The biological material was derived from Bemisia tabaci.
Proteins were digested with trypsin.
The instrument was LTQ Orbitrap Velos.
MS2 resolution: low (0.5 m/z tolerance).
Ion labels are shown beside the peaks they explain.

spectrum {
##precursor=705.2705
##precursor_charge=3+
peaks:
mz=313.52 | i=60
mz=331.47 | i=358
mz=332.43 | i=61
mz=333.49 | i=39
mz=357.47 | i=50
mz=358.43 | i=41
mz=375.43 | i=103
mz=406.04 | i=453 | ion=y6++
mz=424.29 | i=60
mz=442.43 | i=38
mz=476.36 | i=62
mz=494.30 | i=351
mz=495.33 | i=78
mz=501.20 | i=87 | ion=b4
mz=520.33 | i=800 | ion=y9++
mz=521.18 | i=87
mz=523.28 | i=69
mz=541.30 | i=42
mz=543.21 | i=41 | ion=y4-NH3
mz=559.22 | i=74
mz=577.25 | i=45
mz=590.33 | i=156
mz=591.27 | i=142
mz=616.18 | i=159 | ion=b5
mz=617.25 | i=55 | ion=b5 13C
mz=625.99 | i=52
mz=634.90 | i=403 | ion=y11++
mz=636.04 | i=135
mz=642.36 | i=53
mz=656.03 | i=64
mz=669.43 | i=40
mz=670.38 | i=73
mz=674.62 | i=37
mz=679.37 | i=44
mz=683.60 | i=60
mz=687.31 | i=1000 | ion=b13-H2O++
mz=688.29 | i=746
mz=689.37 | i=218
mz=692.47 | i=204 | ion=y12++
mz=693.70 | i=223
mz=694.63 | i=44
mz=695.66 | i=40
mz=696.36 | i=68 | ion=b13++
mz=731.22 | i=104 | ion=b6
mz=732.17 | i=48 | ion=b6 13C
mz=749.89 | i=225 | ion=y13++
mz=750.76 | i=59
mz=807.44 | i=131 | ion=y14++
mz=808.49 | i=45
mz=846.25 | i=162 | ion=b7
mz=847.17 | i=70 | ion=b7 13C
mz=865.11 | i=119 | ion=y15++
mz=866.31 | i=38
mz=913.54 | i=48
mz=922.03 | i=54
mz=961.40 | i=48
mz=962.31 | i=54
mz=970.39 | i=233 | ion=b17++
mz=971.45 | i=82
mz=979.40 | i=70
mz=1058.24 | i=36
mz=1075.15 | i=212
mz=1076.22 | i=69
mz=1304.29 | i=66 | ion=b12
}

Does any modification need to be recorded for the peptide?
No.

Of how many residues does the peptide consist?
It contains 18 residues.

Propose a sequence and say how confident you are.
* NRDDDDDNDGGDSYNRDR (0.99)

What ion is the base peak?
Identity of m/z 687.31: b13-H2O++ - the first 13 residues (NRDDDDDNDGGDS), charge 2+ after loss of water.

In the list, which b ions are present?
b4, b5, b6, b7, b12, b13 and b17.